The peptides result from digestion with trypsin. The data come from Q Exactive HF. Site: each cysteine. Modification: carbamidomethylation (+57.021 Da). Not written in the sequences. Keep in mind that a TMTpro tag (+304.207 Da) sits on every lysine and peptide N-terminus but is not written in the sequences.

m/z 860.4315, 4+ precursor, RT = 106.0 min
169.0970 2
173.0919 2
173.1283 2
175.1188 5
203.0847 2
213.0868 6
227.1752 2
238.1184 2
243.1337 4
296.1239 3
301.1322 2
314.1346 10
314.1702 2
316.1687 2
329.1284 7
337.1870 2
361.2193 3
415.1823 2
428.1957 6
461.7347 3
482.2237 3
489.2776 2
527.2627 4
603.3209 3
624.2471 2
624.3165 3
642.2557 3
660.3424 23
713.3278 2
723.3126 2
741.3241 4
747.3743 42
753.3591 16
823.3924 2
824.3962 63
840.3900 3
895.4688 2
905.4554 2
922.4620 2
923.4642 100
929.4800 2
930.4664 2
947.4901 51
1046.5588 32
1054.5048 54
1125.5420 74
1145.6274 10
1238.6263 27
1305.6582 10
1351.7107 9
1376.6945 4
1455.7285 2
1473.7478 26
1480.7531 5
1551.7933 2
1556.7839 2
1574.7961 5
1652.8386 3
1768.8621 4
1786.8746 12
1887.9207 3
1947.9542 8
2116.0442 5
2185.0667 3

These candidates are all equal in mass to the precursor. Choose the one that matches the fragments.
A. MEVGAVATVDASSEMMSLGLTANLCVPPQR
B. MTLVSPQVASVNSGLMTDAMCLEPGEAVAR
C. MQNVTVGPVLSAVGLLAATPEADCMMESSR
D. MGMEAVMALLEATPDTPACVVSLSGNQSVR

D (MGMEAVMALLEATPDTPACVVSLSGNQSVR). Match counts for b and y ions: 1 for A, 1 for B, 1 for C and 26 for D.

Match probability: 0.99
Labelled peaks:
mz,ion
175.1188,y1+
361.2193,y3+
489.2776,y4+
603.3209,y5+
660.3424,y6+
747.3743,y7+
947.4901,y9+
1046.5588,y10+
1145.6274,y11+
1305.6582,y12+
1376.6945,y13+
1473.7478,y14+
1574.7961,y15+
1786.8746,y17+
1887.9207,y18+
624.3165,b3+
753.3591,b4+
824.3962,b5+
923.4642,b6+
1054.5048,b7+
1125.5420,b8+
1238.6263,b9+
1351.7107,b10+
1480.7531,b11+
1551.7933,b12+
1652.8386,b13+
929.4800,y9-H2O+
930.4664,y9-NH3+
1455.7285,y14-H2O+
1556.7839,y15-H2O+
1768.8621,y17-H2O+
905.4554,b6-H2O+
1947.9542,b16-H2O+
2116.0442,b18-H2O+
895.4688,a6+
169.0970,PA internal
173.0919,AT internal
203.0847,MA internal
213.0868,PD internal
227.1752,LL internal
243.1337,LE internal
296.1239,TPD-H2O internal
314.1346,TPD internal
314.1702,LEA internal
316.1687,MAL internal
329.1284,PAC internal
415.1823,TPDT internal
428.1957,PACV internal
482.2237,PDTPA internal
527.2627,PACVV internal
642.2557,PDTPAC internal